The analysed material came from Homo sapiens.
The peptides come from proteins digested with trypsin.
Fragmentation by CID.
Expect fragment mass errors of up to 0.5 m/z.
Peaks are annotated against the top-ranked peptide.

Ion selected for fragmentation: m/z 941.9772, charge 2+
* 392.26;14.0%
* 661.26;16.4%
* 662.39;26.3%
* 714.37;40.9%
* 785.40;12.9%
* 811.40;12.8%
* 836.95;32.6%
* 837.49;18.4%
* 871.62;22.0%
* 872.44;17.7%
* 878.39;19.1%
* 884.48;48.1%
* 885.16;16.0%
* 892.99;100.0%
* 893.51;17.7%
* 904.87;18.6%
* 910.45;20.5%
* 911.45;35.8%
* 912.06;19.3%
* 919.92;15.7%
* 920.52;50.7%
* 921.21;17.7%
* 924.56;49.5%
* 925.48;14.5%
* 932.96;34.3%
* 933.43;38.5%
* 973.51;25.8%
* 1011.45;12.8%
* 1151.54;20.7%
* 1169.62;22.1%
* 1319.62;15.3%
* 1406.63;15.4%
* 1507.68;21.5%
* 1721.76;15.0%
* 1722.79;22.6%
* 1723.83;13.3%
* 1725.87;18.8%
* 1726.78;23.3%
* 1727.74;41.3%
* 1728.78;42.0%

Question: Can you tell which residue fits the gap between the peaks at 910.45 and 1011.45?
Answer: The residue matching the gap of 101.00 is threonine (T), residue mass 101.05.

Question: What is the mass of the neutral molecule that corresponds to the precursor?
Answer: A neutral mass of 1881.940 Da follows from (m/z − 1.00728) × 2.

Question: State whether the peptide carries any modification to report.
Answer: Modified: yes (a TMTpro tag on the N-terminus and carbamidomethylation on C5).

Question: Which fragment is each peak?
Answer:
714.37 → y6
785.40 → y7 +A
872.44 → y8 +S
973.51 → y9 +T
1319.62 → y12 +SC(+57.02)V
1406.63 → y13 +S
1507.68 → y14 +T
811.40 → b5
910.45 → b6 +V
1011.45 → b7 +T
1169.62 → b9 +SA
1151.54 → b9-18
933.43 → prec-18(2+)

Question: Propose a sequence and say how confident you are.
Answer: (+304.21)-ATSSC(+57.02)VTSAPEEALR
ID confidence: 99%
Also possible: nothing close

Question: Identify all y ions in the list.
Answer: y6, y7, y8, y9, y12, y13 and y14.

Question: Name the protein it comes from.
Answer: Microcephalin (MCPH1, Q8NEM0), residues 494 to 508.

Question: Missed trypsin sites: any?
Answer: No site was missed.

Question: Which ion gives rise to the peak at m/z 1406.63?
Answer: m/z 1406.63: y13, the last 13 residues (SSCVTSAPEEALR), charge 1+.